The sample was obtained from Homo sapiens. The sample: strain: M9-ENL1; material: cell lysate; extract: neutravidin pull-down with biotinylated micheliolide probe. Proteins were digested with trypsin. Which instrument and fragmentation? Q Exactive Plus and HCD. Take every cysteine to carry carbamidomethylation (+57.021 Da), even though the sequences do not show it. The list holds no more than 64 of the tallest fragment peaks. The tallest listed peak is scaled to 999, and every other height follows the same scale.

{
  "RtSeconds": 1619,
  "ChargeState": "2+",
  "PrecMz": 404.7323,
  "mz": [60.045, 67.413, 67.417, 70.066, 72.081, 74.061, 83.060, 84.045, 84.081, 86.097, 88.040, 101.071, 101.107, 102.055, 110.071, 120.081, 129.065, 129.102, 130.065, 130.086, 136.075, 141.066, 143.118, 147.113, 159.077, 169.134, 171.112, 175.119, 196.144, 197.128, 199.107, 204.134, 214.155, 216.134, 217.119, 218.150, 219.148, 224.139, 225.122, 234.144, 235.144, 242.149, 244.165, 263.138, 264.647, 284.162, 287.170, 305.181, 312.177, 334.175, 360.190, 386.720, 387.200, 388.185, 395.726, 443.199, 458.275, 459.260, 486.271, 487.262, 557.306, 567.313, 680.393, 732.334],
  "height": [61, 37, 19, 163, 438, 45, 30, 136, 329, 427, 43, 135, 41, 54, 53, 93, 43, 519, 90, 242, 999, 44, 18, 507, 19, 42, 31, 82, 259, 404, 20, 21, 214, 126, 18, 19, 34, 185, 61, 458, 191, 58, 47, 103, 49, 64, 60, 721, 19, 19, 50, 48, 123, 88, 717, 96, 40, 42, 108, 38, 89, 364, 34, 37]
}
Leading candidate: QLYVASK
Match confidence: confident
Modifications: none | Molecular formula: C37H61N9O11 | Calculated mass: 807.4491 Da | Precursor error: +1.2 ppm | Explained intensity: 79% | Bond coverage: 5 of 6 | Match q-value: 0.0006 | Residues whose order the peaks leave open: Y3-V4
Fragment ions: y1 = 147.113 | y2 = 234.144 | y3 = 305.181 | y5 = 567.313 | y5++ = 284.162 | y6 = 680.393 | b2 = 242.149 | y1-H2O = 129.102 | y1-NH3 = 130.086 | y2-H2O = 216.134 | y2-NH3 = 217.119 | y3-H2O = 287.170 | b2-H2O = 224.139 | b2-NH3 = 225.122 | b3-H2O = 387.200 | b3-NH3 = 388.185 | b4-H2O = 486.271 | b5-H2O = 557.306 | a1 = 101.071 | a2 = 214.155 | precursor-H2O++ = 395.726 | internal AS-H2O = 141.066 | internal VA-CO = 143.118 | internal AS = 159.077 | internal VA = 171.112 | internal YV-CO = 235.144 | internal YV = 263.138 | internal YVA = 334.175 | immonium S = 60.045 | immonium V = 72.081 | immonium Q-NH3 = 84.045 | immonium K-NH3 = 84.081 | immonium L/I = 86.097 | immonium K = 101.107 | immonium Y = 136.075